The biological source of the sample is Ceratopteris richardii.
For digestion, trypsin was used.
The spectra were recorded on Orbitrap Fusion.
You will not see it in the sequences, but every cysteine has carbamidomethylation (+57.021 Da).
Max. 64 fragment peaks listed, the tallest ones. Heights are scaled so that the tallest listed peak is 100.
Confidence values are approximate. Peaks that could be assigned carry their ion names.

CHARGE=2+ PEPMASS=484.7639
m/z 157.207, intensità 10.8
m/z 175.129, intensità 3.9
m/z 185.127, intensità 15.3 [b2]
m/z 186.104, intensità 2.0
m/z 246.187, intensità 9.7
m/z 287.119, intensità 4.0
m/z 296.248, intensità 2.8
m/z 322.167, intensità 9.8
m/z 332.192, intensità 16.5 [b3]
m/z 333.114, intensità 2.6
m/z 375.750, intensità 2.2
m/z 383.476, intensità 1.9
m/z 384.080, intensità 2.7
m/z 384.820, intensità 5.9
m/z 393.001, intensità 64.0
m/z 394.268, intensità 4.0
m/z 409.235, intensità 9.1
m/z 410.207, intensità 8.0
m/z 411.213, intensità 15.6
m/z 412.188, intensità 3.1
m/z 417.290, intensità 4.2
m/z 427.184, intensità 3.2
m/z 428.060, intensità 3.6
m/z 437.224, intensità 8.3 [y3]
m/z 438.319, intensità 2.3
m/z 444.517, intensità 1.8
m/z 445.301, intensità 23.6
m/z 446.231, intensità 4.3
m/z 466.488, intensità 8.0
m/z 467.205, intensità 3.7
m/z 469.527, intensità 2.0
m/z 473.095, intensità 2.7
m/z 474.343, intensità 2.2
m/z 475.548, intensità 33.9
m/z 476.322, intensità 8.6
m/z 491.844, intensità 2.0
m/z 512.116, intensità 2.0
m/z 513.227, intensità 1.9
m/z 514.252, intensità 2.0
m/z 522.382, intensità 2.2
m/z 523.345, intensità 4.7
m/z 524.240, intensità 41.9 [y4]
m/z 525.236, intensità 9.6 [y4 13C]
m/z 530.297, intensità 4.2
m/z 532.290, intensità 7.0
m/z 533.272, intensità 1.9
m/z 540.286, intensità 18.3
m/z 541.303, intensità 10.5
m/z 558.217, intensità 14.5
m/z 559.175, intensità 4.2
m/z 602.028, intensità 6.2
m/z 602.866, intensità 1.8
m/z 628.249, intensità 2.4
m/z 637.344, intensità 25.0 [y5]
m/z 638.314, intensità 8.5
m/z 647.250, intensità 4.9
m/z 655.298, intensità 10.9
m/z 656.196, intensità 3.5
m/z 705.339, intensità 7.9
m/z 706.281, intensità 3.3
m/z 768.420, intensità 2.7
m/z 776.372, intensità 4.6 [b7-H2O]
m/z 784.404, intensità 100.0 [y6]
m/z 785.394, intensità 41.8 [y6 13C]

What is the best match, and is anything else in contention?
AIFLSDFR
Assignment confidence: firm, 99%

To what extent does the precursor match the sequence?
Using the theoretical m/z of 484.7636, one obtains an error of +0.5 ppm.

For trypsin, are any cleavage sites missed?
There are none.

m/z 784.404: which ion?
The signal at m/z 784.404 corresponds to y6, namely the last 6 residues (FLSDFR), charge 1+.